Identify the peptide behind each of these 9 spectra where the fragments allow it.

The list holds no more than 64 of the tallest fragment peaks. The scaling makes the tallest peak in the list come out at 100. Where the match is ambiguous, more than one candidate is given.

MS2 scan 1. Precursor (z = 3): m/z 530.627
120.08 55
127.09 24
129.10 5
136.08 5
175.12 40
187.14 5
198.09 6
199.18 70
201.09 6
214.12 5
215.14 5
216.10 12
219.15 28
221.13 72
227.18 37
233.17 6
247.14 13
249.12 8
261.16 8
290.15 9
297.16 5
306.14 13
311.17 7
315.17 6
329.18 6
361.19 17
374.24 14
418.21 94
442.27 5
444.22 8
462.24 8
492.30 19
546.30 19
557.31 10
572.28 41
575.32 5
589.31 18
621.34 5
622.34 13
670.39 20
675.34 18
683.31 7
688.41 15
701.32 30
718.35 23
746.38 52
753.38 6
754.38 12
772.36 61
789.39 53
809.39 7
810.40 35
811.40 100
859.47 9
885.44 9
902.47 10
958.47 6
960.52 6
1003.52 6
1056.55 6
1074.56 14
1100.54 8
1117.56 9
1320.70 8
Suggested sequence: LLFVNTLAEK[Carbamyl]GADR [strong]
Theoretical neutral mass: 1588.8573 Da
Bond coverage: 12 of 13
Neutral mass: 1588.859 Da
Residues the ladder does not order: none
Annotation: Imm-F at 120.08, y1 at 175.12, int. TL-CO at 187.14, int. NT-H2O at 198.09, a2 at 199.18, int. AE at 201.09, int. VN at 214.12, int. TL at 215.14, int. NT at 216.10, int. FV-CO at 219.15, b2 at 227.18, int. LF-CO at 233.17, int. FV at 247.14, int. LF at 261.16, y2 at 290.15, int. VNT-H2O at 297.16, int. NTL-H2O at 311.17, int. VNT at 315.17, int. NTL at 329.18, y3 at 361.19, b3 at 374.24, y4 at 418.21, int. FVNT at 462.24, y5-NH3 at 572.28, y5 at 589.31, b6-H2O at 670.39, b6 at 688.41, y6-NH3 at 701.32, y6 at 718.35, y7-NH3 at 772.36, y7 at 789.39, y8-NH3 at 885.44, y8 at 902.47, y9 at 1003.52, y10-NH3 at 1100.54, y10 at 1117.56

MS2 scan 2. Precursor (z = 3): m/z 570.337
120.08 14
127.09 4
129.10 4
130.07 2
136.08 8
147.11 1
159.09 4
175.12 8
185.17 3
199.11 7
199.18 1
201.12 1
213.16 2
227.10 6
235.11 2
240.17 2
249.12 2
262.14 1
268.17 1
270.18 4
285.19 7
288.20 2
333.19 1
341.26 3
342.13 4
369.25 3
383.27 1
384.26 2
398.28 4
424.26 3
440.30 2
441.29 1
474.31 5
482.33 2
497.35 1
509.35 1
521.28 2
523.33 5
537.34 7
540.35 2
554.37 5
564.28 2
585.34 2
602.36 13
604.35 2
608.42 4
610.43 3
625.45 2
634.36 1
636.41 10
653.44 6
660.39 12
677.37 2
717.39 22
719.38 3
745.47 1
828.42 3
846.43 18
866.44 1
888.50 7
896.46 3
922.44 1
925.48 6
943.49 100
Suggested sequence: IK[Carbamyl]LVGVIPEDQSVLR [weak]; alternatively [Carbamyl]-IKLVGVIPEDQSVLR [very weak]
Positional isomers that this scan does not fully resolve.
Neutral mass: 1707.989 Da
Annotation, assuming the first: y1 at 175.12, int. LV-CO at 185.17, int. PE-CO at 199.11, int. LV at 213.16, int. PE at 227.10, b4-H2O++ at 240.17, b2-NH3 at 268.17, b2 at 285.19, y2 at 288.20, int. PED at 342.13, int. LVGV at 369.25, int. K[Carbamyl]LV at 384.26, b3 at 398.28, int. K[Carbamyl]LVG at 441.29, y4 at 474.31, b4 at 497.35, b5-NH3 at 537.34, b5 at 554.37, y5-NH3 at 585.34, y5 at 602.36, a6 at 625.45, b6-NH3 at 636.41, b6 at 653.44, y6 at 717.39, y7-H2O at 828.42, y7 at 846.43, y8-H2O at 925.48, y8 at 943.49

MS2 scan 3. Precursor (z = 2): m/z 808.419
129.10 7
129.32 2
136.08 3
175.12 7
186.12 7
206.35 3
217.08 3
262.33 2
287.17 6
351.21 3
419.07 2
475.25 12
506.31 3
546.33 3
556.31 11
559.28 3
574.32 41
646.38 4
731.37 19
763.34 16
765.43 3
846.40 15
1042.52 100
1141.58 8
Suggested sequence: TSTGKVPVN[Deamidated]ATPESAR [strong]
Theoretical neutral mass: 1614.8213 Da
Bond coverage: 6 of 15
Neutral mass: 1614.823 Da
Residues the ladder does not order: T1-K5, P7-V8, A10-T11, P12-A15
Annotation: y1 at 175.12, int. GK at 186.12, int. ES at 217.08, int. TGK at 287.17, b5 at 475.25, a6 at 546.33, b6-H2O at 556.31, y5 at 559.28, b6 at 574.32, y7 at 731.37, y8 at 846.40, y10 at 1042.52, y11 at 1141.58

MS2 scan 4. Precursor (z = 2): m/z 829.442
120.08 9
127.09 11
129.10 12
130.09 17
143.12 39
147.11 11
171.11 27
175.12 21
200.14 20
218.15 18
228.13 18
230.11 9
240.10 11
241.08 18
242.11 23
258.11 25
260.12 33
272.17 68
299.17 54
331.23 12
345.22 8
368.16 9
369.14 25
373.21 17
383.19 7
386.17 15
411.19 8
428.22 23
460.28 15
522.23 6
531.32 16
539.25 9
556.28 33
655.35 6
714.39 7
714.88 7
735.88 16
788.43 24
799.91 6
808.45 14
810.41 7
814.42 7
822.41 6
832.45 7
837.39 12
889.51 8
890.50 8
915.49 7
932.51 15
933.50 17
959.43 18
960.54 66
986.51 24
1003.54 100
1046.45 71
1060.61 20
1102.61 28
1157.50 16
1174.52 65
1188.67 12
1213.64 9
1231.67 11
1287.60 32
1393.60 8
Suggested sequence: AVQEQVATEK[Carbamyl]AELAK [strong]
Theoretical neutral mass: 1656.8683 Da
Bond coverage: 11 of 14
Neutral mass: 1656.869 Da
Residues the ladder does not order: A1-V2, T8-K10
Annotation: y1-H2O at 129.10, y1-NH3 at 130.09, a2 at 143.12, y1 at 147.11, b2 at 171.11, y2-H2O at 200.14, y2 at 218.15, b3 at 299.17, y3 at 331.23, int. QEQ-H2O at 368.16, int. QEQ at 386.17, b4-NH3 at 411.19, b4 at 428.22, y4 at 460.28, y5 at 531.32, b5-NH3 at 539.25, b5 at 556.28, b6 at 655.35, y13-NH3++ at 735.88, b8-NH3 at 810.41, y7-NH3 at 814.42, y8-NH3 at 915.49, y8 at 932.51, y9-NH3 at 986.51, y9 at 1003.54, y10 at 1102.61, y11-NH3 at 1213.64

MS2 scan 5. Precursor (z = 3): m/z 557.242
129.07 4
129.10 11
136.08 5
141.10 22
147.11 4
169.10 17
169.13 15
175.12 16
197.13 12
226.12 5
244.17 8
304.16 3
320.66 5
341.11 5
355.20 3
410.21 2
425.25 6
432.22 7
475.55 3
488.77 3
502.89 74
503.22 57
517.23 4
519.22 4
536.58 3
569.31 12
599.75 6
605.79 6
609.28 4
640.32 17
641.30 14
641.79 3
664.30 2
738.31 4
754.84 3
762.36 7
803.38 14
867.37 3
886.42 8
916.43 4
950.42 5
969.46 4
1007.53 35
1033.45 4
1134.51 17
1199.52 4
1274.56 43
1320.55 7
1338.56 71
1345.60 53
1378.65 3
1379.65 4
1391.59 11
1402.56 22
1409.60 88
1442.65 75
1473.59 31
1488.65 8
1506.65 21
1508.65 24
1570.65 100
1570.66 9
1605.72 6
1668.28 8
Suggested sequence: VPAGMTM[Dioxidation]M[Oxidation]YHAQER [weak]; alternatively VPAGM[Dioxidation]TMM[Oxidation]YHAQER [very weak]
Positional isomers that this scan does not fully resolve.
Neutral mass: 1668.704 Da
Annotation, assuming the first: Imm-Y at 136.08, a2 at 169.13, y1 at 175.12, b2 at 197.13, int. PAG at 226.12, y2 at 304.16, y5++ at 320.66, y3 at 432.22, y5 at 640.32, y6 at 803.38, y7-CH4SO at 886.42, y7 at 950.42, y11-CH4SO at 1338.56, y11 at 1402.56, y12-CH4SO at 1409.60, y12 at 1473.59, y13-CH4SO at 1506.65, y13 at 1570.65

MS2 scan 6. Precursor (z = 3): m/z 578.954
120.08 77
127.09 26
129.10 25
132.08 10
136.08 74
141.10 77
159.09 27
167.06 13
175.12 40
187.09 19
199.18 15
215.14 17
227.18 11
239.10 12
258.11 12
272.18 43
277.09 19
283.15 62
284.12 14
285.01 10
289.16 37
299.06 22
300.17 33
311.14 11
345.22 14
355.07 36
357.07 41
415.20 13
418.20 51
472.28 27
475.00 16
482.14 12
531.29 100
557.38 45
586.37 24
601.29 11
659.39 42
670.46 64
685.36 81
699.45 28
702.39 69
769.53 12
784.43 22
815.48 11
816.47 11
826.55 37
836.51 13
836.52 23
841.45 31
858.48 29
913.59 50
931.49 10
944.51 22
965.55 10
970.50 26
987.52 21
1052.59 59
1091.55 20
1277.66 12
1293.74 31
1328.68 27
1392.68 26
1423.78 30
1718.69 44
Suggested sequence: LWDSVM[Oxidation]EGVK[Carbamyl]LENR [strong]
Theoretical neutral mass: 1733.8407 Da
Bond coverage: 10 of 13
Neutral mass: 1733.840 Da
Residues the ladder does not order: L1-W2, S4-V5, G8-V9
Annotation: Imm-W at 159.09, y1 at 175.12, a2 at 272.18, y2 at 289.16, b2 at 300.17, b3 at 415.20, y3 at 418.20, y4 at 531.29, b5 at 601.29, y5-NH3 at 685.36, y5 at 702.39, y6-NH3 at 784.43, y7-NH3 at 841.45, y7 at 858.48, y8-NH3 at 970.50, y8 at 987.52

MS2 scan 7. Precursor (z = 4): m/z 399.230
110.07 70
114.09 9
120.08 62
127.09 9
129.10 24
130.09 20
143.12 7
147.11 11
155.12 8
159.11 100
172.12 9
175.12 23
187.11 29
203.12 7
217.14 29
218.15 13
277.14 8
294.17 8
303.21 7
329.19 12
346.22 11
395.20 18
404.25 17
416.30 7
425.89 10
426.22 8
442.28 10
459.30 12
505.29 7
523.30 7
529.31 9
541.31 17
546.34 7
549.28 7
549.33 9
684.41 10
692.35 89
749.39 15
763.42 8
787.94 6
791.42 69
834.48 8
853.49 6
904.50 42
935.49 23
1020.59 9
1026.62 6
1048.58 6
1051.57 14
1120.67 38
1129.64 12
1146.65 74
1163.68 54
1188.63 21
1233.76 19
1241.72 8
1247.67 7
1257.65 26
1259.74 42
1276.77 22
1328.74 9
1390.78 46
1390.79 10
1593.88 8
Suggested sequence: SVMLHRPNLSLK[Carbamyl]R [strong]
Theoretical neutral mass: 1592.8933 Da
Bond coverage: 9 of 12
Neutral mass: 1592.891 Da
Residues the ladder does not order: S1-V2, R6-N8
Annotation: Imm-H at 110.07, a2 at 159.11, y1 at 175.12, b2 at 187.11, int. HR at 294.17, y2-NH3 at 329.19, y2 at 346.22, y3-NH3 at 442.28, y3 at 459.30, y8-NH3++ at 505.29, y4-NH3 at 529.31, y4 at 546.34, y7-NH3 at 853.49, b8 at 935.49, a9 at 1020.59, y8 at 1026.62, b9 at 1048.58, y9-NH3 at 1146.65, y9 at 1163.68, y10-NH3 at 1259.74, y10 at 1276.77, y11-NH3 at 1390.78

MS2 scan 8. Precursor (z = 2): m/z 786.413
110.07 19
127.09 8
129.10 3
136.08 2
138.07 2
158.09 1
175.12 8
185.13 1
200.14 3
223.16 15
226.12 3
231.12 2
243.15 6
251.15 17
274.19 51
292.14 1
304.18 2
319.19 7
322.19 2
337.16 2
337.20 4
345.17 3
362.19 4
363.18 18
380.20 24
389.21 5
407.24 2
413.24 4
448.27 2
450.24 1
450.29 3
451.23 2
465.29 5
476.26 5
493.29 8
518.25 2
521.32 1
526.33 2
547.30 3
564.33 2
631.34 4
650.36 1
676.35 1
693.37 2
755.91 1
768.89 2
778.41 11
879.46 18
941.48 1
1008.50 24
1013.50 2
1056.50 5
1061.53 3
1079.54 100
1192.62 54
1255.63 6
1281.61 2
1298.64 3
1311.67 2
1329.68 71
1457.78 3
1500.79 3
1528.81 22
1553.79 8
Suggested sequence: AK[Carbamyl]HIAETFLEDVR [moderate]; alternatively [Carbamyl]-AKHIAETFLEDVR [very weak]
Positional isomers that this scan does not fully resolve.
Neutral mass: 1570.811 Da
Annotation, assuming the first: Imm-H at 110.07, y1-NH3 at 158.09, y1 at 175.12, int. IA at 185.13, int. HI-CO at 223.16, b2-NH3 at 226.12, b2 at 243.15, int. HI at 251.15, y2 at 274.19, int. HIA at 322.19, b3-H2O at 362.19, b3-NH3 at 363.18, b3 at 380.20, y3 at 389.21, int. HIAE at 451.23, a4 at 465.29, b4-NH3 at 476.26, b4 at 493.29, y4 at 518.25, b5-NH3 at 547.30, b5 at 564.33, y5 at 631.34, b6-NH3 at 676.35, b6 at 693.37, y6 at 778.41, y7 at 879.46, b8 at 941.48, y8 at 1008.50, y9-H2O at 1061.53, y9 at 1079.54, y10 at 1192.62, b11-NH3 at 1281.61, b11 at 1298.64, y11-H2O at 1311.67, y11 at 1329.68, y12 at 1500.79

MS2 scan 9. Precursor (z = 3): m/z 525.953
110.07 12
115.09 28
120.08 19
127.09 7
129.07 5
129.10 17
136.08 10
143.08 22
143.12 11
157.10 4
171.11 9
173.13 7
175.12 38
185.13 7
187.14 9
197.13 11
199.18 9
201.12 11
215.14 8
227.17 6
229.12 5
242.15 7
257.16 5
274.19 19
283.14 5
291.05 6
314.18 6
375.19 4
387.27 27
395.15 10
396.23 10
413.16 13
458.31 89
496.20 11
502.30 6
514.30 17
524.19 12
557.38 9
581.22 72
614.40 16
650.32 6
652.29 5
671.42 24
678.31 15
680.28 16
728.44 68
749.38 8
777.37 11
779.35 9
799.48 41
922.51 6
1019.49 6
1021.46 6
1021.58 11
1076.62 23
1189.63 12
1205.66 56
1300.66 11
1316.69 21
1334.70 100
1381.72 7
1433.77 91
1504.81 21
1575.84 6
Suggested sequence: AAVEEGVVAGGGVALVR plus a sodium ion in place of a proton (+21.982 Da), site not determined [strong]
Neutral mass: 1574.837 Da
Annotation: a2 at 115.09, int. AG at 129.07, int. GV-CO at 129.10, b2 at 143.08, int. AV-CO at 143.12, int. GV at 157.10, int. AV at 171.11, y1 at 175.12, int. AL at 185.13, int. VE-CO at 201.12, int. VE at 229.12, b3 at 242.15, y2-NH3 at 257.16, y2 at 274.19, y3 at 387.27, y4 at 458.31, y5 at 557.38, y6 at 614.40, y7 at 671.42, b7 at 678.31, y8 at 728.44, a8 at 749.38, b8 at 777.37, y9 at 799.48, b12 at 1019.49, y13 at 1205.66, y14-H2O at 1316.69, y14 at 1334.70, y15 at 1433.77, y16 at 1504.81, precursor at 1575.84

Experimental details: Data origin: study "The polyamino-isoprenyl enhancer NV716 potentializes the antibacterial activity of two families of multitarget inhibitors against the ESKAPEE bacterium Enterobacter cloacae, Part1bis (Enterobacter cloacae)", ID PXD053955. Material from Enterobacter cloacae was analysed. Proteins were proteolysed with trypsin. For these measurements the instrument was Q Exactive Plus. Charge deconvolution was applied to those fragments whose charge was readable.